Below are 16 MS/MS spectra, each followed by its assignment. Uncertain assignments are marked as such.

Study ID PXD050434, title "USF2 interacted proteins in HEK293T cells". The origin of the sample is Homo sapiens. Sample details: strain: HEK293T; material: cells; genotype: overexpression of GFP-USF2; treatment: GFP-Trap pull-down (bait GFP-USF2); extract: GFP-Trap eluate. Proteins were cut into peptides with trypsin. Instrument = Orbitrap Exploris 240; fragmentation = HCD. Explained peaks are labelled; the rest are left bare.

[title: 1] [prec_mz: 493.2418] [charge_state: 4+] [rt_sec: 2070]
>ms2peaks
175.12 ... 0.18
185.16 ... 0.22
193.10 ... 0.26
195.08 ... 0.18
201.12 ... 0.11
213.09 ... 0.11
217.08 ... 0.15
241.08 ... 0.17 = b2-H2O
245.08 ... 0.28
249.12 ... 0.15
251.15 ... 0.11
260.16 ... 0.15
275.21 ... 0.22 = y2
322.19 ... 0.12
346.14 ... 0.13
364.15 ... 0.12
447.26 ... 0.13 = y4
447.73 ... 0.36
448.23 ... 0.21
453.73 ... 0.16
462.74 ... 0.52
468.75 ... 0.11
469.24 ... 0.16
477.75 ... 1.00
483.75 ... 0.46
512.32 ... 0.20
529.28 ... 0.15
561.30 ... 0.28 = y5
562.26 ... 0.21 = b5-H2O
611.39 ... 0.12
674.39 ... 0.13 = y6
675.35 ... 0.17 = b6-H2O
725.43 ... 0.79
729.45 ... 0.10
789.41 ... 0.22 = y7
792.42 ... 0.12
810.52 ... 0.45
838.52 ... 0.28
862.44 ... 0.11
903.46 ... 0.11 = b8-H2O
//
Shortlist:
1) EEALHLIDEMDLNGDKK	90%
Specificity: one end was not made by the enzyme

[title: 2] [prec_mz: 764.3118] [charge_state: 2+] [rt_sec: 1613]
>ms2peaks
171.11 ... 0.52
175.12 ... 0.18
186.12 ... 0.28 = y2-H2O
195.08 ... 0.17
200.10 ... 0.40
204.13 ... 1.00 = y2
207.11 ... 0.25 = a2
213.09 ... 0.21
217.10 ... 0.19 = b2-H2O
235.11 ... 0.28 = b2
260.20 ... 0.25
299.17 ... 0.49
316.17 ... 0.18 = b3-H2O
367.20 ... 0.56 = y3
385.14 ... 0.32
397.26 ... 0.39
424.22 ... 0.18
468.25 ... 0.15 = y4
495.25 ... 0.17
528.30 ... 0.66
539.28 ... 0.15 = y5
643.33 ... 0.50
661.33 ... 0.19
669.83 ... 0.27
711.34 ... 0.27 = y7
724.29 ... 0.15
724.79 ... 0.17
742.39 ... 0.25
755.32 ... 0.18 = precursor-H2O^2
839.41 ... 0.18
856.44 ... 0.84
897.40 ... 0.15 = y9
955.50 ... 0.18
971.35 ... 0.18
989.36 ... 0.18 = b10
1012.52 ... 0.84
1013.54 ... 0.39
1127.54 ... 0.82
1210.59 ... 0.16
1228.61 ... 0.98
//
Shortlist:
1) FSVSGEGEGDATYGK, carrying an aluminium ion in place of three protons (+23.958 Da) at an undetermined site	90%

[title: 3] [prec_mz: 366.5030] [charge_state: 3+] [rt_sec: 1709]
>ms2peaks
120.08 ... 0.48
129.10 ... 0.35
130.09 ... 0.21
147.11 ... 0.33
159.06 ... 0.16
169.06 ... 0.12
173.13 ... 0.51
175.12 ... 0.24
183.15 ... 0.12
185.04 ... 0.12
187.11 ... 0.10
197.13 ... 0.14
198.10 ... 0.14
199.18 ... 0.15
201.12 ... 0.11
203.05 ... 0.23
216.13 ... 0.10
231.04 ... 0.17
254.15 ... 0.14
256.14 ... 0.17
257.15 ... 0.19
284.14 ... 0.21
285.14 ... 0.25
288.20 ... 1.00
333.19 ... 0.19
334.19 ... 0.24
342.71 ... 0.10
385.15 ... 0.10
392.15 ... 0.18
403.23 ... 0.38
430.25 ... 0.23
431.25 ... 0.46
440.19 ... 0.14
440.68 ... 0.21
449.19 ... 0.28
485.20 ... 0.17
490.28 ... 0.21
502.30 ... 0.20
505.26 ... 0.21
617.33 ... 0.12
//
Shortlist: none found

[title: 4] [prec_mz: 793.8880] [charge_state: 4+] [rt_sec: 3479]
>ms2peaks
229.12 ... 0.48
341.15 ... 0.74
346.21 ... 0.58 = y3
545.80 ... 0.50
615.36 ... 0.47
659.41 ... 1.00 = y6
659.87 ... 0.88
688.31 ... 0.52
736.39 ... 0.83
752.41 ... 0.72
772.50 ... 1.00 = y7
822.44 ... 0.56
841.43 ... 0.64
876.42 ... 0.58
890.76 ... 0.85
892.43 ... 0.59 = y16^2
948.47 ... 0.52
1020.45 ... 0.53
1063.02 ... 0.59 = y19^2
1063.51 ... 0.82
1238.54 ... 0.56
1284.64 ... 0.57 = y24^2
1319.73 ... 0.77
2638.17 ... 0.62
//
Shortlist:
1) LSDSTTGADSLLDISSEADQQDLLSLLQAK with a potassium ion in place of a proton (+37.956 Da) (unlocalised)	40%
2) another sequence or form	60%

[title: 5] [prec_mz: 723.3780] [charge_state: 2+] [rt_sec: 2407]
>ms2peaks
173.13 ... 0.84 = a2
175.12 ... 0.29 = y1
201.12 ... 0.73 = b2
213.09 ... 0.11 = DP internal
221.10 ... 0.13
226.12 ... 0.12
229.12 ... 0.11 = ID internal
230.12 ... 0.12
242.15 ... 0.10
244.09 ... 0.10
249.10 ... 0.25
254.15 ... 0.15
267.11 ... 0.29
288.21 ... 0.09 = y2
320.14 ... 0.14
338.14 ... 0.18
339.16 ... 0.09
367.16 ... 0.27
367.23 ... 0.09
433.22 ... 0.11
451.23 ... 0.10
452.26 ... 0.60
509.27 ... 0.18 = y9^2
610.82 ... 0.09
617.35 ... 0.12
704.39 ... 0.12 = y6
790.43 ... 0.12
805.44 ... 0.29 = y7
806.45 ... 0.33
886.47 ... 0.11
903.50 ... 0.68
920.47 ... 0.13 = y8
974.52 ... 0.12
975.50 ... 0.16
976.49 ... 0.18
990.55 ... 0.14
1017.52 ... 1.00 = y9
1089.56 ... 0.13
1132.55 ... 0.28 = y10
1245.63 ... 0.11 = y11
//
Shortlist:
1) SLIDPDTSLSELR	99%
Specificity: one end was not made by the enzyme

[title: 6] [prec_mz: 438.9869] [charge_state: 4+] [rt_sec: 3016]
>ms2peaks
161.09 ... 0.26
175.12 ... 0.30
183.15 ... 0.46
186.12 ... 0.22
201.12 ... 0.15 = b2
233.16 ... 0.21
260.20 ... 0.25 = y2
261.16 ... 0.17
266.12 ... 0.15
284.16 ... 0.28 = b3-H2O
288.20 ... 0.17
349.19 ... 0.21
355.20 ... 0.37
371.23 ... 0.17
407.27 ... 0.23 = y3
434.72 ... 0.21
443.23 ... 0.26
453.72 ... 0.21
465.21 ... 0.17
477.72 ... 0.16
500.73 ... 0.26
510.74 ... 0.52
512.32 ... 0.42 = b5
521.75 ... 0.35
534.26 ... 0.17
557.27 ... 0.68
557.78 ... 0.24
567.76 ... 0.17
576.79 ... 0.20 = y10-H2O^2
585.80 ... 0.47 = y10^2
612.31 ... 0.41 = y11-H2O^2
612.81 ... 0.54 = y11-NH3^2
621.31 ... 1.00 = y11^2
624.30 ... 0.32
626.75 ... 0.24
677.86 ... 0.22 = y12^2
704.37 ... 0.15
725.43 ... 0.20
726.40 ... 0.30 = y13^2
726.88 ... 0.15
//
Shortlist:
1) LSTPIAGLDNINVFLK plus a potassium ion in place of a proton (+37.956 Da), site not determined	40%
2) another sequence or form	60%

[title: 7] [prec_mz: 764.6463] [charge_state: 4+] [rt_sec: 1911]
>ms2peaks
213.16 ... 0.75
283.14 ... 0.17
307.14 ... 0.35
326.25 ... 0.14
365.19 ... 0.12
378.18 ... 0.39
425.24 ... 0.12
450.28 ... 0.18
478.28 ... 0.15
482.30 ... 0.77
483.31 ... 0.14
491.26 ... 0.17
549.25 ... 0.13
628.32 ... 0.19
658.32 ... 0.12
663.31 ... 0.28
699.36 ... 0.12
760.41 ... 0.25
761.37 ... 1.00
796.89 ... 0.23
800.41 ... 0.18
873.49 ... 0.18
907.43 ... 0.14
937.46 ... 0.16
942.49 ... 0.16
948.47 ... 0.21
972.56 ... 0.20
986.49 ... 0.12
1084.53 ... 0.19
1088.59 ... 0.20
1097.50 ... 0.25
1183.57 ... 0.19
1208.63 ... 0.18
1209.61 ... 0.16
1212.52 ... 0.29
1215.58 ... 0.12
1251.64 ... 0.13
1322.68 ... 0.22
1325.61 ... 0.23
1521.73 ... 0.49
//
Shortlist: no reliable match

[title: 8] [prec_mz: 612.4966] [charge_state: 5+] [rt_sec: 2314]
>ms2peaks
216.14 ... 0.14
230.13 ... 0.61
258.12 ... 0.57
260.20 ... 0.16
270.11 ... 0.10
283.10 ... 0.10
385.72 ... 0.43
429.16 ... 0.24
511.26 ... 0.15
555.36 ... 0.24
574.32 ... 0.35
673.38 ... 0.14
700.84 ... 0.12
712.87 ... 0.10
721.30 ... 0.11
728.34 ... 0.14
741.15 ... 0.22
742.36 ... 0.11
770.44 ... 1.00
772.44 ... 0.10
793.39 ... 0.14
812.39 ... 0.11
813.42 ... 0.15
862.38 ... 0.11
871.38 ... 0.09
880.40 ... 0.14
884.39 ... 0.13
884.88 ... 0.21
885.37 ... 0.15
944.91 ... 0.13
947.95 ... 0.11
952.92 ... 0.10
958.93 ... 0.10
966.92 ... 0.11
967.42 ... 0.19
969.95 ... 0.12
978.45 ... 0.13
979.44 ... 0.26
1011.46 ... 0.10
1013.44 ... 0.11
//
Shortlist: no confident match

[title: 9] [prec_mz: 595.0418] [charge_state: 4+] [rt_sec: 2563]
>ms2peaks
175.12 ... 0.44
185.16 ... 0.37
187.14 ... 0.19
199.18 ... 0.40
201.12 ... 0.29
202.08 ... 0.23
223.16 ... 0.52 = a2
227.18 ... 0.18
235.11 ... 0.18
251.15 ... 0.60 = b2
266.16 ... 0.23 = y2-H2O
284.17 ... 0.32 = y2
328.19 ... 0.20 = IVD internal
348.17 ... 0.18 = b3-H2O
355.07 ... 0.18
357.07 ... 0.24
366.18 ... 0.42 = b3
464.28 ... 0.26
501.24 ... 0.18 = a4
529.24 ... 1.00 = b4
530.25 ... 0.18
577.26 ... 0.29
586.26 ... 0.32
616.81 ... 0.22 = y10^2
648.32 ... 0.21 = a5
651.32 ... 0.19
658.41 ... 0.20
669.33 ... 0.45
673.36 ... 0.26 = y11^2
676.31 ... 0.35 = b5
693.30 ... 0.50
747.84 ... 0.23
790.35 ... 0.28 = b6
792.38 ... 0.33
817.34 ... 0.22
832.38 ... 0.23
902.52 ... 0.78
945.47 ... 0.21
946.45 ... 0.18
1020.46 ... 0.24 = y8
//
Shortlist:
1) HIDYFNNQIIVDLVEQQHK with an aluminium ion in place of three protons (+23.958 Da) (unlocalised)	90%

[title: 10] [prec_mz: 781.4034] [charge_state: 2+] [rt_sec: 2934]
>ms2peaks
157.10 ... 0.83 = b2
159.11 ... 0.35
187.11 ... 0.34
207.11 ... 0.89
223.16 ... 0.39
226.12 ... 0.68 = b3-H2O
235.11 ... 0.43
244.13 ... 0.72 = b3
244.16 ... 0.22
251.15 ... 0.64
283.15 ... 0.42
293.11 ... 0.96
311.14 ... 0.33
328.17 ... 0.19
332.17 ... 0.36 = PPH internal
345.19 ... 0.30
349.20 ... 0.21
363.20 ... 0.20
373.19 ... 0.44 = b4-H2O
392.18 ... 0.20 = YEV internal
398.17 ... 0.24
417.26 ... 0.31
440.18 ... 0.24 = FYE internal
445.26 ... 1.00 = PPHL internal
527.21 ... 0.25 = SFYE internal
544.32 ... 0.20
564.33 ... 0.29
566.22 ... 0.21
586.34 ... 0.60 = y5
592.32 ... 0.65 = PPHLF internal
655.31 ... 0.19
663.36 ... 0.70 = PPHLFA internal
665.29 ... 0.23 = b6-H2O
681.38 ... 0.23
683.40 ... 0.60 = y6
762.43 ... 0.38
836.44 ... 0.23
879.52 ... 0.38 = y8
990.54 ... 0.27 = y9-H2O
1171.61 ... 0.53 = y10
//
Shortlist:
1) GVSFYEVPPHLFAV	90%
Specificity: one end was not made by the enzyme

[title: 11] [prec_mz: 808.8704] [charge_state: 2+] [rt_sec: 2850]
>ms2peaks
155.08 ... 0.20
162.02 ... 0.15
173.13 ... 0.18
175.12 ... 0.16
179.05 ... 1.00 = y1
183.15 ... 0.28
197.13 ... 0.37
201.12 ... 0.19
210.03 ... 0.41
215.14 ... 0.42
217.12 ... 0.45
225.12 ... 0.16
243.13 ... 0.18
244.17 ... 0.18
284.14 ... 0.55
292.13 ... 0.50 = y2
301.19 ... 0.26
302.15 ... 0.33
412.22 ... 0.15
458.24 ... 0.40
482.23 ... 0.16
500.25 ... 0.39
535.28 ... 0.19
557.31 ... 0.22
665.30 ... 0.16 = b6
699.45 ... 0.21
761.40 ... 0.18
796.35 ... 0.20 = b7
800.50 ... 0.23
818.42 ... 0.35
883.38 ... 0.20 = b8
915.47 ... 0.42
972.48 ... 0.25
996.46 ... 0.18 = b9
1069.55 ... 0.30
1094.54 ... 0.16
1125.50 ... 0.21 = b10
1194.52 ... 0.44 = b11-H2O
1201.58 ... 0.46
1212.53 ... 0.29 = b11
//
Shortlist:
1) NNDALHMSLESLIC(+57.02)	99%
Specificity: one end was not made by the enzyme

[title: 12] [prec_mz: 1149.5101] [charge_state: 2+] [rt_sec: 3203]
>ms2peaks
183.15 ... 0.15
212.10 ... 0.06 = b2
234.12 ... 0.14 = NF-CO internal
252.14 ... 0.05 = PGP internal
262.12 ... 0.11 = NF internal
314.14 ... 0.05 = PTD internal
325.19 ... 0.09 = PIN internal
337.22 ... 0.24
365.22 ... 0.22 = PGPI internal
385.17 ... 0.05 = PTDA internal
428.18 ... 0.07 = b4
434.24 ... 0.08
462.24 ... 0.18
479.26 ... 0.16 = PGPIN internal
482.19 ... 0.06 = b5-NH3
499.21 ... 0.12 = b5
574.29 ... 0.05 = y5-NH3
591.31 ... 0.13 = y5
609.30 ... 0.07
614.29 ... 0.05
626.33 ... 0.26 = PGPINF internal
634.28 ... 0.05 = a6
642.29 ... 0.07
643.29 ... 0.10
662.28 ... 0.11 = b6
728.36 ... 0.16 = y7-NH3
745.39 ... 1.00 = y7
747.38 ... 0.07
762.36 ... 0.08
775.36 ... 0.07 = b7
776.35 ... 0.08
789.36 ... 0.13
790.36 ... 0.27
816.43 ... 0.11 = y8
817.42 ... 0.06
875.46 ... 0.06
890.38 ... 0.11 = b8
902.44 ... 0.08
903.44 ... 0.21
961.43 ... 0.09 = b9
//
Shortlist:
1) NPTDAYLDAMM(+15.99)NEAPGPINFT	50%
2) NPTDAYLDAM(+15.99)MNEAPGPINFT	45%

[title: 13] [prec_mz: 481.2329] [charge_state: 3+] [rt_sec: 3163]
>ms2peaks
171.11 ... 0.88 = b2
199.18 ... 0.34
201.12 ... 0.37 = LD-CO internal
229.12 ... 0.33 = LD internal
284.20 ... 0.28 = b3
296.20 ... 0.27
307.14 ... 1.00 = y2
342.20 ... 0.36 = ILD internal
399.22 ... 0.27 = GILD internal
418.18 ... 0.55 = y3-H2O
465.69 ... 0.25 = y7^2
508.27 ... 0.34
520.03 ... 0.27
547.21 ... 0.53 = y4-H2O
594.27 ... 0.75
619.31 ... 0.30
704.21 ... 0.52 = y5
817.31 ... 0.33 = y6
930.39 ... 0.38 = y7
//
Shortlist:
1) LGILDLLDEEC(+57.02)K plus an aluminium ion in place of three protons (+23.958 Da), site not determined	90%

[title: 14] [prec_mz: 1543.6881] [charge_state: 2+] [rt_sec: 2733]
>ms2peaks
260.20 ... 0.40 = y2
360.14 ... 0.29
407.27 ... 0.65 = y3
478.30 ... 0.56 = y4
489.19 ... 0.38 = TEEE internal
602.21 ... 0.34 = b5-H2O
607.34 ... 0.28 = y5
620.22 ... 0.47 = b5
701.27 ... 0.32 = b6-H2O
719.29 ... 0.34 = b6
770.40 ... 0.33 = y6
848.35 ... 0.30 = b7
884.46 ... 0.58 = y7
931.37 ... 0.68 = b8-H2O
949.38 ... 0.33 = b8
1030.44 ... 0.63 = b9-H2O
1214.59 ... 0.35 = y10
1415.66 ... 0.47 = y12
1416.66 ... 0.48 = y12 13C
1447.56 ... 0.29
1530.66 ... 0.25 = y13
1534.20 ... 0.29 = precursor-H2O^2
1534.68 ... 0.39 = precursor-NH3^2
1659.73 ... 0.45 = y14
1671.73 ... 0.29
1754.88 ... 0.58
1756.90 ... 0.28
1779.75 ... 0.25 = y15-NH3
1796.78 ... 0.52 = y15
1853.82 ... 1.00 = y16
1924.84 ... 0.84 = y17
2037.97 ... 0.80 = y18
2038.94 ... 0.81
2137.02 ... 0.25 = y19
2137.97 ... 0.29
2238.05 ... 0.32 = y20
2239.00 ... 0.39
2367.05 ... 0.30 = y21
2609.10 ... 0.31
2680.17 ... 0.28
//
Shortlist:
1) MTEEEVETVLAGHEDSNGC(+57.02)INYEAFLK via the M+1 peak	99%

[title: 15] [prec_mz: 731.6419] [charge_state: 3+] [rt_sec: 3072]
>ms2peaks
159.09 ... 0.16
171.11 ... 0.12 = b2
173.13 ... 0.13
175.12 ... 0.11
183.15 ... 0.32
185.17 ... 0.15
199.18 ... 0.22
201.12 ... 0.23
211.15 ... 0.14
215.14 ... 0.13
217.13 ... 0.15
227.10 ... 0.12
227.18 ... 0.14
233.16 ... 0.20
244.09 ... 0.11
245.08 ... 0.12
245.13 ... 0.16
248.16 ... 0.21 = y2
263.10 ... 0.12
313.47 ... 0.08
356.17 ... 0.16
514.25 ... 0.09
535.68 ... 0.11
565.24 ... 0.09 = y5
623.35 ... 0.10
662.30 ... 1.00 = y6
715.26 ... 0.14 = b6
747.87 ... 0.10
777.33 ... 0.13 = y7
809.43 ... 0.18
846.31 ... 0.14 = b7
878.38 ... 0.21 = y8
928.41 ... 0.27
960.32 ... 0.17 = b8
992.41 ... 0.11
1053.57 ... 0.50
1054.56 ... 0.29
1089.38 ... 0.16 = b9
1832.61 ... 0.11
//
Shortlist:
1) GLFDEEMNEILTDPSDDTK and an aluminium ion in place of three protons (+23.958 Da), position not fixed by the fragments	90%

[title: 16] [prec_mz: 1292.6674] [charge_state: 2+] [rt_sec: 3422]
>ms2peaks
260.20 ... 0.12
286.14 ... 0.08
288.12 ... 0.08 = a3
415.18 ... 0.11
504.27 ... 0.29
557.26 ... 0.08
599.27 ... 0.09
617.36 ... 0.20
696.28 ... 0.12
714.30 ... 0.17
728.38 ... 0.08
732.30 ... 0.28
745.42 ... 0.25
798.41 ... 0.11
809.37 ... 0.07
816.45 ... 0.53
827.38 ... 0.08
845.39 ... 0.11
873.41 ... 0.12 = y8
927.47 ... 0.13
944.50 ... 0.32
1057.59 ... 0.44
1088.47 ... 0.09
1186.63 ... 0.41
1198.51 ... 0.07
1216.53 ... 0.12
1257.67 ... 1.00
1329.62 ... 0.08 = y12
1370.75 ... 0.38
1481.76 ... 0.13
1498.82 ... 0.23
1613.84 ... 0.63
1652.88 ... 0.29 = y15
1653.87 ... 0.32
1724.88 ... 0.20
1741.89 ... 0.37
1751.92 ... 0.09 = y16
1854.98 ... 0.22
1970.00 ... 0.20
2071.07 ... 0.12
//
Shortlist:
1) GEELFTGVVPILVELDGDVNGHKF	60%
2) another sequence or form	40%